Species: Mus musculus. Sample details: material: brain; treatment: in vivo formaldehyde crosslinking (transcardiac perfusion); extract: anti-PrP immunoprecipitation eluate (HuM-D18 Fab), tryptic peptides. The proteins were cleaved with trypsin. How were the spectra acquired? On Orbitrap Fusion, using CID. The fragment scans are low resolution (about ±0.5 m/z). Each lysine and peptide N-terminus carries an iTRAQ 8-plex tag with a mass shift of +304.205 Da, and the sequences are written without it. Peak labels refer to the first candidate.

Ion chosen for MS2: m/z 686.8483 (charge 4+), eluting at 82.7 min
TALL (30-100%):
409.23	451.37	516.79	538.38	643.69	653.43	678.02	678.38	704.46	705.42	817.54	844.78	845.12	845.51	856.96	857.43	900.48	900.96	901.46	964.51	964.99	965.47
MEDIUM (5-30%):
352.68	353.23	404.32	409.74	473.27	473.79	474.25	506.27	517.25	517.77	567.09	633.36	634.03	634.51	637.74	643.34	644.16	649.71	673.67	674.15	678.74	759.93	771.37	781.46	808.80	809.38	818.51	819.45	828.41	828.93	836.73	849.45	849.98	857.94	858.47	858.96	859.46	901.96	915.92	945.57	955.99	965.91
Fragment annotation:
- y1, 451.37
- y2, 538.38
- y3, 653.43
- y4, 781.46
- y6^2, 506.27
- y11^2, 771.37
- y12^2, 828.41
- y13^2, 856.96
- y14^2, 900.48
- y15^2, 964.51
- b1, 404.32
- b3, 633.36
- b4, 704.46
- b5, 817.54
- b6, 945.57
- b4 13C, 705.42
Assignment: VDNALQSGNSQESVTEQDSK - 99%
Precursor error: -2.9 ppm
Share of listed intensity explained: 34%
Order taken from the database: D2-N3, S10-V14, T15-E16